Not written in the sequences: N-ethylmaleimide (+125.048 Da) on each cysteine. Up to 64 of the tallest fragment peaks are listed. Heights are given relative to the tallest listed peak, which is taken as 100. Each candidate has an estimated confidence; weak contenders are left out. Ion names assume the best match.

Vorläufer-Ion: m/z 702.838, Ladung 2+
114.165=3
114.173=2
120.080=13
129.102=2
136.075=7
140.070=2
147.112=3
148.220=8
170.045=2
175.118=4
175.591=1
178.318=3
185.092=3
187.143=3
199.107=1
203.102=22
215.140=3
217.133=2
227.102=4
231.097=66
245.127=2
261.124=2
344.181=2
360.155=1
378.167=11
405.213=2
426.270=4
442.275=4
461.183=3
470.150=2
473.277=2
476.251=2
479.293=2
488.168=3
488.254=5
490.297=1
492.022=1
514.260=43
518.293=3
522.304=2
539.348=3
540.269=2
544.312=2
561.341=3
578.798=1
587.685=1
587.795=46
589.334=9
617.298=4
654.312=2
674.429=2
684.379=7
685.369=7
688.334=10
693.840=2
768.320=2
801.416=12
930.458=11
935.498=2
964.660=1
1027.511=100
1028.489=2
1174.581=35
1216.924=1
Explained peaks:
ion	m/z
y1 +K	147.112
y3 +CL	488.254
y4 +E	617.298
y5 +A	688.334
y6 +L	801.416
y7 +E	930.458
y8 +P	1027.511
y8 2+	514.260
y9 +F	1174.581
y9 2+	587.795
b2 +TE	231.097
b3 +F	378.167
y1-H2O	129.102
b3-H2O	360.155
a2	203.102
p-H2O 2+	693.840
internal PE-CO	199.107
internal FP-CO	217.133
internal PE	227.102
internal FP	245.127
internal PELAE	540.269
internal PELAEC	768.320
F immonium	120.080
Candidate: TEFPELAECLK (firm, 99%)
Molecular formula: C63H97N13O21S | Share of listed intensity explained: 77% | Precursor neutral mass: 1403.661 Da

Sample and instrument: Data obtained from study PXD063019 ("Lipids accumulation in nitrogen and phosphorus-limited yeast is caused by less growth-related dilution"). Organisms in this study: Yarrowia lipolytica and Rhodotorula toruloides. The sample: strain: IFO0880; material: cells; method: label-free data-dependent acquisition, Orbitrap Fusion Lumos. Proteins were digested with trypsin. Ions fragmented via HCD.